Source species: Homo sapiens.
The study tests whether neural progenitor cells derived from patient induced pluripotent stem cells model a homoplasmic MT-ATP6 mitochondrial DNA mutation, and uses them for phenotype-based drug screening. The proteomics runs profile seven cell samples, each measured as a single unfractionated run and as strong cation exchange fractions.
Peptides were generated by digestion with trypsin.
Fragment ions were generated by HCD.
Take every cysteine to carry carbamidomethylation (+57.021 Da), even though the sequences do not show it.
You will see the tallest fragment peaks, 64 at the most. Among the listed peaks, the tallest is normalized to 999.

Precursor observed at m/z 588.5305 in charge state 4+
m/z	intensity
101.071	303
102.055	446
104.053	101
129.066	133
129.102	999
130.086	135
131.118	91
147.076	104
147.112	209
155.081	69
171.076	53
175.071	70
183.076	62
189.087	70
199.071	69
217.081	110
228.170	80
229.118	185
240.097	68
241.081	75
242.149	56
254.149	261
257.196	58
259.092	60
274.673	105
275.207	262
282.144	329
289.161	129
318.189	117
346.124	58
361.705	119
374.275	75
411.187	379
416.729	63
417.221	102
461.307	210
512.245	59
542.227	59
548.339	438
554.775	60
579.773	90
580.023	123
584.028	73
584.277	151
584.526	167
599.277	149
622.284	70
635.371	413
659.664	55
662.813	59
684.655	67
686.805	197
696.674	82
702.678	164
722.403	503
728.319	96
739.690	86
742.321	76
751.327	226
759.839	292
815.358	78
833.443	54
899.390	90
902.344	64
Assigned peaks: 101.07 -> Imm-Q | 102.06 -> Imm-E | 104.05 -> Imm-M | 129.10 -> y1-H2O | 130.09 -> y1-NH3 | 147.08 -> int SS-CO | 147.11 -> y1 | 155.08 -> a2 | 175.07 -> int SS | 183.08 -> b2 | 189.09 -> int SE-CO | 199.07 -> int SE-H2O | 217.08 -> int SE | 228.17 -> int VK | 229.12 -> int VE | 241.08 -> int EE-H2O | 254.15 -> a3 | 257.20 -> y2-H2O | 259.09 -> int EE | 274.67 -> y5++ | 275.21 -> y2 | 282.14 -> b3 | 318.19 -> y6++ | 346.12 -> int SEE | 361.71 -> y7++ | 374.28 -> y3 | 411.19 -> b4 | 416.73 -> y8-H2O++ | 417.22 -> y8-NH3++ | 461.31 -> y4 | 542.23 -> b5 | 548.34 -> y5 | 554.78 -> y10++ | 584.03 -> prec-H2O++++ | 584.28 -> prec-NH3++++ | 584.53 -> prec-NH3++++ 13C | 622.28 -> b11++ | 635.37 -> y6 | 662.81 -> y12++ | 686.81 -> b12++ | 722.40 -> y7 | 742.32 -> b13-H2O++ | 751.33 -> b13++ | 815.36 -> b14++ | 899.39 -> b8
Peptide call: (-17.03)-QAVEMKNDKSEEEQSSSSVKK
Reliability: 99%
Next best: n/a
Elemental formula: C95H159N27O40S
Calculated monoisotopic mass: 2350.0958 Da
Precursor error: -1.2 ppm
Share of listed intensity explained: 81%
Backbone bonds with an ion: 16 of 20
Source protein: Heterogeneous nuclear ribonucleoproteins C1/C2 (HNRNPC, P07910)
Location: 224-244
Organism: Homo sapiens
Order not shown by the fragments: Q1-A2, K6-D8, S10-E11